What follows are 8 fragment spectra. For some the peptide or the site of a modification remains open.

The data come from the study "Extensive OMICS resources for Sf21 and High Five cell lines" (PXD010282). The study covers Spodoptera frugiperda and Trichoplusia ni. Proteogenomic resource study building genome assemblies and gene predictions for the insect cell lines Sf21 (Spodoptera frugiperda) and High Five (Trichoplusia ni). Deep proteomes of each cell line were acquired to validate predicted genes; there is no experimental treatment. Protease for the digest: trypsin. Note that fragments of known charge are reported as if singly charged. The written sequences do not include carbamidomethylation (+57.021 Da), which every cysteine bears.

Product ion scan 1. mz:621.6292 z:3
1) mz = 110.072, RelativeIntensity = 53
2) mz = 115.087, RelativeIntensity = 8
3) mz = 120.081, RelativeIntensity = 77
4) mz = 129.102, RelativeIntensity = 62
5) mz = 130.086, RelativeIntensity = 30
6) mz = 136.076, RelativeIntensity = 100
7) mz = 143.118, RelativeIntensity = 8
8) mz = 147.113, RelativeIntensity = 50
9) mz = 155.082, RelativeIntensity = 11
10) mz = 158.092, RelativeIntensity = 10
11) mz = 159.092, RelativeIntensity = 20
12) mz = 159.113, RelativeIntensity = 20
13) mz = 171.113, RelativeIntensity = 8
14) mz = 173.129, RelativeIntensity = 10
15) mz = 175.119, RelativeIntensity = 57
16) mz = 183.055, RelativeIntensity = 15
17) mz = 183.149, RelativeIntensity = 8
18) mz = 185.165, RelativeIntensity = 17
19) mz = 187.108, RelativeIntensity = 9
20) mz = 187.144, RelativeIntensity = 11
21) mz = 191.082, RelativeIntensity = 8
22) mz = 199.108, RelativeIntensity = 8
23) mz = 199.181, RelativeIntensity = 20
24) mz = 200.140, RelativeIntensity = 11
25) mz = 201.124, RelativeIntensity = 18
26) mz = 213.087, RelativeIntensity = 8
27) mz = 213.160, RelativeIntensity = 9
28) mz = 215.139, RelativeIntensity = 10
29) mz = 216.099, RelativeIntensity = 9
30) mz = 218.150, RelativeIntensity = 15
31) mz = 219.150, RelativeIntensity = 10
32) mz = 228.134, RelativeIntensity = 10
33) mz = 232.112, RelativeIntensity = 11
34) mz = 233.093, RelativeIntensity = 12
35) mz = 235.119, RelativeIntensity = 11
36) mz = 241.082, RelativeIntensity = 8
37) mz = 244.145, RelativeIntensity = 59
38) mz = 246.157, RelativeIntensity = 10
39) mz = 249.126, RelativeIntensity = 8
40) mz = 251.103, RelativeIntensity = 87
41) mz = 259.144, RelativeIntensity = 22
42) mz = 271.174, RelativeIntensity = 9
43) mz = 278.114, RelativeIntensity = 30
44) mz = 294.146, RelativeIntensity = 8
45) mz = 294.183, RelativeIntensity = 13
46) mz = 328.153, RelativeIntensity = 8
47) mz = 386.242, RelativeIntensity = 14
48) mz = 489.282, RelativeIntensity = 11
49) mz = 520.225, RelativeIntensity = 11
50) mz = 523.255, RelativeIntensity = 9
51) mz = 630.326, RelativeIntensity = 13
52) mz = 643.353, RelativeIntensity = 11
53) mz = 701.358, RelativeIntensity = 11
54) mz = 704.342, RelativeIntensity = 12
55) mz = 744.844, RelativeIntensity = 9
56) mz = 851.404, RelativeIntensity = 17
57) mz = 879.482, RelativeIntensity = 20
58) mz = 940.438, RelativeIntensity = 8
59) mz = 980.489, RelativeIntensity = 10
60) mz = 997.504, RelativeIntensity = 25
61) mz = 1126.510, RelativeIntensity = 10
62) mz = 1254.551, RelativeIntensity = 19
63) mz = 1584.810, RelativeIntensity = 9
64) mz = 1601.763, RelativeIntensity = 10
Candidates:
#1 DYPGNNHWPHWQLAK | 80%
Peak identities:
136.076,immonium Y
251.103,a2
129.102,y1-H2O
110.072,immonium H
147.113,y1
130.086,y1-NH3
879.482,y7
159.092,immonium W
201.124,y2-NH3
218.150,y2
200.140,y2-H2O
520.225,internal-PGNNH
1584.810,y13

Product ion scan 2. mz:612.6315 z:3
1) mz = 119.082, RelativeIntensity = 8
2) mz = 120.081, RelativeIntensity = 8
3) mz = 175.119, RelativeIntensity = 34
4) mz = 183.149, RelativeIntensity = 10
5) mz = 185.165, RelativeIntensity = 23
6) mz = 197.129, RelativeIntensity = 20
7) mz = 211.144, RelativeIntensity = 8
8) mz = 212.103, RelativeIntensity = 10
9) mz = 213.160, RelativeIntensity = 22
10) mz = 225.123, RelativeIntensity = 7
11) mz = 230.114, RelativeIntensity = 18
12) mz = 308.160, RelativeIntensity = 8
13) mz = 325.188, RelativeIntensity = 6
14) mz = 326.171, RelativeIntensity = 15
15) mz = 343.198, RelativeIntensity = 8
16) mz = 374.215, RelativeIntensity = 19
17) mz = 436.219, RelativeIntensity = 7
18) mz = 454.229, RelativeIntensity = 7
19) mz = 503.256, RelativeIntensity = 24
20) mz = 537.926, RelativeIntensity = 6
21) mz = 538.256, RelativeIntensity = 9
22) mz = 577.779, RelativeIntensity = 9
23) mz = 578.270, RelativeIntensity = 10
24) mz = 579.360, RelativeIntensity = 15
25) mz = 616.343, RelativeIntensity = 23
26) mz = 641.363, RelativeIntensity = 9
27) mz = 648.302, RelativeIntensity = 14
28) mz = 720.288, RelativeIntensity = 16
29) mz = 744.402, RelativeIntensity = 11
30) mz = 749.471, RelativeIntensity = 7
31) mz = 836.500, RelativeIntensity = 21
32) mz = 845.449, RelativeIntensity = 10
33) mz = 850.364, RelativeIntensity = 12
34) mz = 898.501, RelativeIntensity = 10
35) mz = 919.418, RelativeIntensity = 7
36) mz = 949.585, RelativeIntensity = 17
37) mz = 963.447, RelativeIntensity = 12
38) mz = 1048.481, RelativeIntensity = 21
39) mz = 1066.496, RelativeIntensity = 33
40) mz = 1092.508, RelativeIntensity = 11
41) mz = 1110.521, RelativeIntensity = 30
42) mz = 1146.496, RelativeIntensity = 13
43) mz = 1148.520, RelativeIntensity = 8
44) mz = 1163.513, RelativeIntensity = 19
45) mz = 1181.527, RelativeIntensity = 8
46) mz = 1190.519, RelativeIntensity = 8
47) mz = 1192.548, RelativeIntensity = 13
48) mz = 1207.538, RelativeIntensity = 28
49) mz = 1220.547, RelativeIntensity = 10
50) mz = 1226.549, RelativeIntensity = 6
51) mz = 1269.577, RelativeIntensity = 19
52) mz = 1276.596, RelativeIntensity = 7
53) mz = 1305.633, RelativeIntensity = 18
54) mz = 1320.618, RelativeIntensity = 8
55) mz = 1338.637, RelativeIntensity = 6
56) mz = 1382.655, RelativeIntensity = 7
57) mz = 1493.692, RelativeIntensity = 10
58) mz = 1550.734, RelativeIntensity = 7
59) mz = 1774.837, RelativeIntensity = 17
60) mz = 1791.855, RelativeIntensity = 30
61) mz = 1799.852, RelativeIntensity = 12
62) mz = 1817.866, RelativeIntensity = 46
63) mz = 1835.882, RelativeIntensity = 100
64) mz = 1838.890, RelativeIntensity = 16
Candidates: no peptide assigned

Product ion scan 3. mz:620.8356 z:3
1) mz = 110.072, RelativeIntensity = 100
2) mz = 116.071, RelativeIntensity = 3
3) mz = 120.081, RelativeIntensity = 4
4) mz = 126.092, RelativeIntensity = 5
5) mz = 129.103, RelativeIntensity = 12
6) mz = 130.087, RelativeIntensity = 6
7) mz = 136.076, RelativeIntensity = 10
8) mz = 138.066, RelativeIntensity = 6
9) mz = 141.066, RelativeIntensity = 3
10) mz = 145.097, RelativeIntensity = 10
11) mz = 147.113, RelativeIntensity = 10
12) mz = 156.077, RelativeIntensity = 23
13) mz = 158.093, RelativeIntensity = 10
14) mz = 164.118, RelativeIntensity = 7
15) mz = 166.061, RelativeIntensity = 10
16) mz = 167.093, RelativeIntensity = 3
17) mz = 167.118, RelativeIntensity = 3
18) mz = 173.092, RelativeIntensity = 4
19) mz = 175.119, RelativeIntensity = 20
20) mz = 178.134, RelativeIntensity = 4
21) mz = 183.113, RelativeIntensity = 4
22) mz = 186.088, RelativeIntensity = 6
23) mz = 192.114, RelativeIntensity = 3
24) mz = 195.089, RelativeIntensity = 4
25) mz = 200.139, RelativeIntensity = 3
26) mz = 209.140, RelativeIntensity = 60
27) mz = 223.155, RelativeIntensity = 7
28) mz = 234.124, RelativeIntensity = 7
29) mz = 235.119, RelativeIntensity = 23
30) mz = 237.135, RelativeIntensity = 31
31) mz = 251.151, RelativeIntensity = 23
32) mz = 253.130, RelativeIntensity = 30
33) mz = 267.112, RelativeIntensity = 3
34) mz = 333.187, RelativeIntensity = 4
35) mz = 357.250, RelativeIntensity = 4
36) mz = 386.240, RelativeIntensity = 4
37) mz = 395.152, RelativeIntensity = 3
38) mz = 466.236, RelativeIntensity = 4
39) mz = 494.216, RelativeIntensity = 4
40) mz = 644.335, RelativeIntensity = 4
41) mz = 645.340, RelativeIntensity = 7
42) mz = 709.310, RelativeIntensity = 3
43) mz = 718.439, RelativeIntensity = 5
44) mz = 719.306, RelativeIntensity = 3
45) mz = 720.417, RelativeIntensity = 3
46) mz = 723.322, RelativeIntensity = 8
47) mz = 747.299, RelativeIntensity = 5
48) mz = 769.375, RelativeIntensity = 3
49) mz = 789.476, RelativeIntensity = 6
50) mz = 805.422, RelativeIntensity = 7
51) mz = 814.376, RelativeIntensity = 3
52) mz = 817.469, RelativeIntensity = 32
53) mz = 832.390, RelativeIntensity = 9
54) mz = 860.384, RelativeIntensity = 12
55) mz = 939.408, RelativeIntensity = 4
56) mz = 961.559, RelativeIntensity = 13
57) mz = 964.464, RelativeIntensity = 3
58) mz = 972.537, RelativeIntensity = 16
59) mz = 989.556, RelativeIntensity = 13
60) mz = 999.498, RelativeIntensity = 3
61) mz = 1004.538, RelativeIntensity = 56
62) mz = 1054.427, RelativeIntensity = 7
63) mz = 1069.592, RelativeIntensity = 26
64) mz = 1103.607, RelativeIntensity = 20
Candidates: no reliable match

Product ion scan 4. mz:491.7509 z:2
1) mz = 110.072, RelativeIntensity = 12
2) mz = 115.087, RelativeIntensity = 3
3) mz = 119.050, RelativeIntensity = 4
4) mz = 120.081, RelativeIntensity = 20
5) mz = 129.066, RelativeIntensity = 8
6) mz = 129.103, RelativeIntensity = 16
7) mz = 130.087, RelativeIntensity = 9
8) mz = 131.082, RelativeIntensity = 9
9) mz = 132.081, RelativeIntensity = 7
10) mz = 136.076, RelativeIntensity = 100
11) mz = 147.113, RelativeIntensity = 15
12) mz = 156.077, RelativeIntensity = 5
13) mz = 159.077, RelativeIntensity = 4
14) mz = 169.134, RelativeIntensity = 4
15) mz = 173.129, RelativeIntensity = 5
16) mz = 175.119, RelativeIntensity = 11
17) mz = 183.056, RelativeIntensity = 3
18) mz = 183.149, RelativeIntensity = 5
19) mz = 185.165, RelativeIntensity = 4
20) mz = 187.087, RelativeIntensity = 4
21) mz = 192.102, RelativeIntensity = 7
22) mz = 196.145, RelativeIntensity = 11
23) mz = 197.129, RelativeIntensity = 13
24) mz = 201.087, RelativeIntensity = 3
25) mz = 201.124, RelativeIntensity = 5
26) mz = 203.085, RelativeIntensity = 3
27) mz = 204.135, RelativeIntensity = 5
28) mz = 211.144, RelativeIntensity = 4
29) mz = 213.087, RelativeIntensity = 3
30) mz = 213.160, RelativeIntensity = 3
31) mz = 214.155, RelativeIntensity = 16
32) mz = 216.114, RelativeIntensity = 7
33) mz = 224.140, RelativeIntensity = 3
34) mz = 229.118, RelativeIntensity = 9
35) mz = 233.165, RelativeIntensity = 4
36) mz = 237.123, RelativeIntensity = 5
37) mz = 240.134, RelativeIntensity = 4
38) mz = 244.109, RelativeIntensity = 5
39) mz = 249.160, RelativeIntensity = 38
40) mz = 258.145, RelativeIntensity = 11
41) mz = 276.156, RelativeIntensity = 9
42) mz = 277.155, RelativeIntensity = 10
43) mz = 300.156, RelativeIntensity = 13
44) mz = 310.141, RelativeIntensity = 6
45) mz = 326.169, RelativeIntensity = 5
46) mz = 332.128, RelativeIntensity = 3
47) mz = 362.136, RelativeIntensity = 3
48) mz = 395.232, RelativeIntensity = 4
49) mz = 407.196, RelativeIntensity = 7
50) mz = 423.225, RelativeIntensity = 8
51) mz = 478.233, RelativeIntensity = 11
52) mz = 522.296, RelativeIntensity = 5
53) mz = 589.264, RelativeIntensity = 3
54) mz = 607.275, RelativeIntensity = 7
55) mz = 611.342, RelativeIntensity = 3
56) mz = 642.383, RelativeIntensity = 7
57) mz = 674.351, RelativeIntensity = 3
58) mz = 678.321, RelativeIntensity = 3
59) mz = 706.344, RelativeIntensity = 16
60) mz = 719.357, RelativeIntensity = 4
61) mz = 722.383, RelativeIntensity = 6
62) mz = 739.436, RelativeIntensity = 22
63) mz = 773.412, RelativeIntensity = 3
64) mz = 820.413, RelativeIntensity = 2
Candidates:
#1 YLVEAMEK | 95%
Elemental formula: C44H71N9O14S
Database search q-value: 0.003
Peak identities:
136.076,immonium Y
249.160,a2
706.344,y6
129.103,y1-H2O
147.113,y1
300.156,internal-VEA
258.145,y2-H2O
478.233,y4
277.155,b2
276.156,y2
229.118,internal-VE
130.087,y1-NH3
607.275,y5
407.196,y3
201.124,internal-VE-CO
185.165,internal-LV-CO
201.087,internal-EA
332.128,internal-EAM
203.085,internal-AM
213.160,internal-LV
589.264,y5-H2O

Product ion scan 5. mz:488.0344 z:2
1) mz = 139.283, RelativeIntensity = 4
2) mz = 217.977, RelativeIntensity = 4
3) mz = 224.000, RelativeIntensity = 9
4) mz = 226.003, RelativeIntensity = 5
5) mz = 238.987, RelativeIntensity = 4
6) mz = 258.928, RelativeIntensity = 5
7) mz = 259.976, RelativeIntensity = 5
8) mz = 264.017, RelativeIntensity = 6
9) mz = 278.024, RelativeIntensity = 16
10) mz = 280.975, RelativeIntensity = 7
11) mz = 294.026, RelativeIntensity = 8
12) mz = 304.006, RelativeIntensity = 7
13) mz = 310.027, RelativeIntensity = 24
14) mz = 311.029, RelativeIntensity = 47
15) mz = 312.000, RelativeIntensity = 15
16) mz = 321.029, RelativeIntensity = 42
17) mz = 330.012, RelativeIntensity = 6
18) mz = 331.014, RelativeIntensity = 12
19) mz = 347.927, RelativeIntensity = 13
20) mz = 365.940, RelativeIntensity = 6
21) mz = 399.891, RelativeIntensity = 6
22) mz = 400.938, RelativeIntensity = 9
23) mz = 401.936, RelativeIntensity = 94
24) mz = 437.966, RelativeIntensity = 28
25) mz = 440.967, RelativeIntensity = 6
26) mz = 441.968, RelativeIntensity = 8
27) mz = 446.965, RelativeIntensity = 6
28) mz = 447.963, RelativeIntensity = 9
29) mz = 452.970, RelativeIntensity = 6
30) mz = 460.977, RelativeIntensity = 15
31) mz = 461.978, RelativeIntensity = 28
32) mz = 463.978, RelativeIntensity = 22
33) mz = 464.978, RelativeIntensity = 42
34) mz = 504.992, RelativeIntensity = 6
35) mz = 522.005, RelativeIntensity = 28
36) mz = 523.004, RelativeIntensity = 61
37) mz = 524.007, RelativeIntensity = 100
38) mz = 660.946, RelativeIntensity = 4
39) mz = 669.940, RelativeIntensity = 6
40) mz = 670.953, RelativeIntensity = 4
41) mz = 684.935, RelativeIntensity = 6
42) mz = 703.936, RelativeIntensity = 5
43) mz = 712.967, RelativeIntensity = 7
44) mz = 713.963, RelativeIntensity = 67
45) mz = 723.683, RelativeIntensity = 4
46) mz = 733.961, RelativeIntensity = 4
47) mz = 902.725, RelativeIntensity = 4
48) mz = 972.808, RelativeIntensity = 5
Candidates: not identified

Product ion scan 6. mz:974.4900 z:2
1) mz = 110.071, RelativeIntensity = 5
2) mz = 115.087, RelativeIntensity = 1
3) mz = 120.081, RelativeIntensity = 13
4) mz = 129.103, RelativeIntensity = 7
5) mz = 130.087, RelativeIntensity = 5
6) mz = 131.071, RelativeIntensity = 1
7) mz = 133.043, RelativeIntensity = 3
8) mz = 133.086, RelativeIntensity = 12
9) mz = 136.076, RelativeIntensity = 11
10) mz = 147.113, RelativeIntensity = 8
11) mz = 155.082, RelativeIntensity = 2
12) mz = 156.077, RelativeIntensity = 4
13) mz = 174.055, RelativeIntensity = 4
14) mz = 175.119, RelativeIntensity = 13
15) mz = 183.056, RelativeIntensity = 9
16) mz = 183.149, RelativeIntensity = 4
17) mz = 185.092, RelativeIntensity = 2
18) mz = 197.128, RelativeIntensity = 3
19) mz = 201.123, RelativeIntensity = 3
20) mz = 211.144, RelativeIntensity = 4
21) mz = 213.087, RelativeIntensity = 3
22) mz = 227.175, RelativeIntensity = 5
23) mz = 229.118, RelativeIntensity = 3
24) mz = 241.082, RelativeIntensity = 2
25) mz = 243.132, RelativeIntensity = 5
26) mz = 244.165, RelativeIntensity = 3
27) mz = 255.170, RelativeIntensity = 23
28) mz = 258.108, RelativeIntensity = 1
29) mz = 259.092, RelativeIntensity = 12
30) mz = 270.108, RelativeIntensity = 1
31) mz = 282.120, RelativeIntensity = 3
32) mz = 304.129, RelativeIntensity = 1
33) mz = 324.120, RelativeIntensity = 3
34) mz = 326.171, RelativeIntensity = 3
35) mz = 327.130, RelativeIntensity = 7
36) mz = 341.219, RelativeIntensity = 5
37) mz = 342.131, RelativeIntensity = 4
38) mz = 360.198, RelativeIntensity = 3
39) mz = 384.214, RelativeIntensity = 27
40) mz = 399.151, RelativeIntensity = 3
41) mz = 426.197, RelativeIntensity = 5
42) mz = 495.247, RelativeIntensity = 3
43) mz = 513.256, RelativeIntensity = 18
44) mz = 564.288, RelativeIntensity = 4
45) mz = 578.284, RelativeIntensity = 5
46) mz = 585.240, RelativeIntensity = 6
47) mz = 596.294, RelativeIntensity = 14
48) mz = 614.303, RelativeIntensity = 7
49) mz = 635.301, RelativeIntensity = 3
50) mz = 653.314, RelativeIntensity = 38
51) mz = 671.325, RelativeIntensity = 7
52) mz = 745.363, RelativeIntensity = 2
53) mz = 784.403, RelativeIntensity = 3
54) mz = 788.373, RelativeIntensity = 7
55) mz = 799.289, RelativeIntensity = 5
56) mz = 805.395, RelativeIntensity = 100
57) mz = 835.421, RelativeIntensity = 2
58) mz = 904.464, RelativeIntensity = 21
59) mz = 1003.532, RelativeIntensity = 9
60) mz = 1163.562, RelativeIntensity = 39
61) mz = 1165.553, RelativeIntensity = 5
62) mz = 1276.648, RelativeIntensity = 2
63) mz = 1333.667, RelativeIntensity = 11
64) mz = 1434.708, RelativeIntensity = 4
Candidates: not identified

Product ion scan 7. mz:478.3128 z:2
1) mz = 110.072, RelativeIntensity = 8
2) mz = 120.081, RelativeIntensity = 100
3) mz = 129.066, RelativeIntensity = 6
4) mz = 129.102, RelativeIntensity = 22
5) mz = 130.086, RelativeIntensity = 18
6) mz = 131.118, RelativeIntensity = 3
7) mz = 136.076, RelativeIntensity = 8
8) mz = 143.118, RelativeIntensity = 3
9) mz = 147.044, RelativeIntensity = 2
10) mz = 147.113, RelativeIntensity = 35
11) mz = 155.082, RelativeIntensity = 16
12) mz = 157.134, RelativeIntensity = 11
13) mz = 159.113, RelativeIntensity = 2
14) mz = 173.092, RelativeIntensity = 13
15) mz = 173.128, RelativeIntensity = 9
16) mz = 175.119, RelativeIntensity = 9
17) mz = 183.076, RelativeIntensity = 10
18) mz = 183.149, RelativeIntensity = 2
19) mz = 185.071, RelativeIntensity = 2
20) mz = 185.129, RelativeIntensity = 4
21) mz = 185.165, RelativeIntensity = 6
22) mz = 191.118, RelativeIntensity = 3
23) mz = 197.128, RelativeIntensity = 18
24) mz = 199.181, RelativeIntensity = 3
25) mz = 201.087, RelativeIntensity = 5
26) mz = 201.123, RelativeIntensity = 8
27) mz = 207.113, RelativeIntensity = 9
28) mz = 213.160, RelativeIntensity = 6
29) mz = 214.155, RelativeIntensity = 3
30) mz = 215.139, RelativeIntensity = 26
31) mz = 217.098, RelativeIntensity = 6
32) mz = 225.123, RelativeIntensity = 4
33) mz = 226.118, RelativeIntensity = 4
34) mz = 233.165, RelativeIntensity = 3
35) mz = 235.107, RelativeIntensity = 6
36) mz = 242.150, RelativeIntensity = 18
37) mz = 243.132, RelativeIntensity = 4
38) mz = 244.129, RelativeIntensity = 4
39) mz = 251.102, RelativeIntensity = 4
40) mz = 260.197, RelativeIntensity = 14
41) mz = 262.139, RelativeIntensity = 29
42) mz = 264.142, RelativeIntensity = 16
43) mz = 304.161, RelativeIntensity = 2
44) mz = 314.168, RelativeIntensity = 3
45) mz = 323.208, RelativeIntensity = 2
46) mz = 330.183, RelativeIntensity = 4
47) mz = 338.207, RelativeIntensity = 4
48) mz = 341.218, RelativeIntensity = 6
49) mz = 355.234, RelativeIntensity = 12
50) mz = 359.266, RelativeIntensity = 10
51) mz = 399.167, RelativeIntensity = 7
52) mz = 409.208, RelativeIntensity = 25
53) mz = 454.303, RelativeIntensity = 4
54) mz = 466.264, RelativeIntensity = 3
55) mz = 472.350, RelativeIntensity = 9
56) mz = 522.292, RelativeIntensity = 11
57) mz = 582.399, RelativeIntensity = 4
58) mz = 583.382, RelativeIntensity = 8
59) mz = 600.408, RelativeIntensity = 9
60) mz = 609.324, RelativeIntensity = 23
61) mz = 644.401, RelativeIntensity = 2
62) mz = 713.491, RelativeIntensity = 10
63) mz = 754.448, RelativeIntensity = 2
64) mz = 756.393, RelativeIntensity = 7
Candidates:
#1 EIIQIVIK | 98%
Elemental formula: C45H82N10O12
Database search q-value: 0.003
Peak identities:
147.113,y1
215.139,a2
129.102,y1-H2O
130.086,y1-NH3
260.197,y2
355.234,internal-IIQ
359.266,y3
713.491,y6
472.350,y4
600.408,y5
583.382,y5-NH3
341.218,internal-QIV
454.303,internal-IQIV
225.123,b2-H2O
243.132,b2
338.207,b3-H2O
466.264,b4-H2O

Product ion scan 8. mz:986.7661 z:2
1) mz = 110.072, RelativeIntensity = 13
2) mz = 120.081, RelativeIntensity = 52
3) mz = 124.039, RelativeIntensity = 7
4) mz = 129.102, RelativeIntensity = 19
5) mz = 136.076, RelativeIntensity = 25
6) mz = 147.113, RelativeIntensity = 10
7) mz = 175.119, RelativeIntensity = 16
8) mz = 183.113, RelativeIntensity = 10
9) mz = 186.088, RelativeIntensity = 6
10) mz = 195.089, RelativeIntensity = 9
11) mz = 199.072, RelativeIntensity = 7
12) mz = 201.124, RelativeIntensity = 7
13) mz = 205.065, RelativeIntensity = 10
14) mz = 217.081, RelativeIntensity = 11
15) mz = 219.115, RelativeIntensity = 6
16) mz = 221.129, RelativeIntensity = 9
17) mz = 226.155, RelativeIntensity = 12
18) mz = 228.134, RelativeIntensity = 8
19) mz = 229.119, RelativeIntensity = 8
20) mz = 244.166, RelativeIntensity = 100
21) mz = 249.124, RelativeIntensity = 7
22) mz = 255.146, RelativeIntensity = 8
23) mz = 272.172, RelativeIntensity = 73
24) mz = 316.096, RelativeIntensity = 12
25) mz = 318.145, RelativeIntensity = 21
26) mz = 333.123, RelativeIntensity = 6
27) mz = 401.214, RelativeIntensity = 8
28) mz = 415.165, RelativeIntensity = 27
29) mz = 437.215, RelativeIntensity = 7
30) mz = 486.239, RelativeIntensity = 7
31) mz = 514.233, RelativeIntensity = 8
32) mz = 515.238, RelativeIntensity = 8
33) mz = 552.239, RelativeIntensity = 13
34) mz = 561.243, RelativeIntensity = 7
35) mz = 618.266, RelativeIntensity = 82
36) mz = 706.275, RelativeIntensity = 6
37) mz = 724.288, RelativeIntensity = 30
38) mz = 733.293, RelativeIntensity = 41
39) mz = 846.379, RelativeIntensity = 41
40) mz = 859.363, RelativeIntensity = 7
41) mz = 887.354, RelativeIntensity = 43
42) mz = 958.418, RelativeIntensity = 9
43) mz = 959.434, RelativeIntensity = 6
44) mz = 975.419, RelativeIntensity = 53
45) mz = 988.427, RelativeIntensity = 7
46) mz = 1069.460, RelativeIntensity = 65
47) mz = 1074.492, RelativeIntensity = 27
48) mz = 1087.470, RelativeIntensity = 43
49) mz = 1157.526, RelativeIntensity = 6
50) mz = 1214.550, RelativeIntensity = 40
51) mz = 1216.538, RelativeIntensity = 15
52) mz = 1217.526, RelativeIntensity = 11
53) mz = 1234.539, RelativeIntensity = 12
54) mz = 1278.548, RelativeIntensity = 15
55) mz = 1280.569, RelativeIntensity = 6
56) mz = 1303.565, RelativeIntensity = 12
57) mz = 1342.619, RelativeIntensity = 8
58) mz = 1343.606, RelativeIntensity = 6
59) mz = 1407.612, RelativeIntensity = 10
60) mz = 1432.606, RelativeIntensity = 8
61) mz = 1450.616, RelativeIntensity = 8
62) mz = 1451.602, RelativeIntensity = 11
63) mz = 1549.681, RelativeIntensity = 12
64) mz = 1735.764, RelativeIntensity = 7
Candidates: no peptide assigned